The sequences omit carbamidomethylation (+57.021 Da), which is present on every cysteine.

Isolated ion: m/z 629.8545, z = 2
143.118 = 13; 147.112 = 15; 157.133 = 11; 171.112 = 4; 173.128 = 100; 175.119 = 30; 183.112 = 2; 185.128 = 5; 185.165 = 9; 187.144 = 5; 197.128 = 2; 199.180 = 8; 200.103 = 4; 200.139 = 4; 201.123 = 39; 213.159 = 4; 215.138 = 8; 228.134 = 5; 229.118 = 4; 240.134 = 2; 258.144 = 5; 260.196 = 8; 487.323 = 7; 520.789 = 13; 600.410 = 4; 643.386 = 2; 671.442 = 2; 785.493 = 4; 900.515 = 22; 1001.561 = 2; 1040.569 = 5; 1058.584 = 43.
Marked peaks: 173.128 a2, 1058.584 y10, 201.123 b2, 900.515 y8, 147.112 y1, 520.789 y10-H2O²⁺, 143.118 int(LG-CO), 157.133 int(AL-CO), 260.196 y2, 487.323 y4, 185.128 int(AL), 258.144 b3, 228.134 int(LN), 1040.569 y10-H2O, 600.410 y5, 171.112 int(LG), 785.493 y7, 200.139 int(LN-CO), 1001.561 y9, 183.112 b2-H2O, 671.442 y6, 240.134 b3-H2O
Suggested sequence: SLGTDNALNIIK (confidence 0.99)
Formula: C54H95N15O19
Error: +1.3 ppm
Share of listed intensity explained: 80%
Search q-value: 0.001
Neutral mass: 1257.694 Da
Residues whose order the peaks leave open: S1-L2, N9-I10

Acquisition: Enzyme used for proteolysis: trypsin. Spectrometer: Q Exactive HF.